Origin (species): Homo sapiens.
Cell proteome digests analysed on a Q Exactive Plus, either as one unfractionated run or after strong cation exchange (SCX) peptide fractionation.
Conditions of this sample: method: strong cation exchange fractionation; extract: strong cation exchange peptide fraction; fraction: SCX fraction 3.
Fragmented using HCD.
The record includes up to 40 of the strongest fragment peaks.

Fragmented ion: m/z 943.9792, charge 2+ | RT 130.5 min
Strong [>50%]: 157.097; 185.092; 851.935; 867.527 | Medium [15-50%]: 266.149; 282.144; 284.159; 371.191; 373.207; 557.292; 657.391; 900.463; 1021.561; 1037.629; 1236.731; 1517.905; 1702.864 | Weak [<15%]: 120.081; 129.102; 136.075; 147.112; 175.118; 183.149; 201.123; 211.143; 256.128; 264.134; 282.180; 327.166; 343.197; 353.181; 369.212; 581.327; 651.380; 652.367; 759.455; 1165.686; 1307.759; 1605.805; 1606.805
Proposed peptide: SPPPADVSTFLAFPSPEK, good, 90%
Modified residues: none; Mass error: -1.2 ppm; Explained intensity: 52%; Cleavages seen: 6 of 17; Precursor neutral mass: 1885.944 Da
Ion assignments: 157.10 a2; 185.09 b2; 851.94 y16(2+); 1702.86 y16; 557.29 y5; 373.21 y3; 900.46 y17(2+); 282.14 b3; 266.15 internal PPA; 147.11 y1; 1606.81 y15 iso1; 120.08 imm F; 129.10 y1-H2O; 1605.81 y15; 264.13 b3-H2O
Another precursor seems to contribute: SPVSPLAAQGIPLPAQLTK, 2+, precursor 944.55. Ions: 284.16 b3; 371.19 b4; 581.33 b6; 652.37 b7; 657.39 y6; 867.53 y8; 1021.56 b11; 1037.63 y10; 1165.69 y11; 1236.73 y12; 1307.76 y13; 1517.91 y15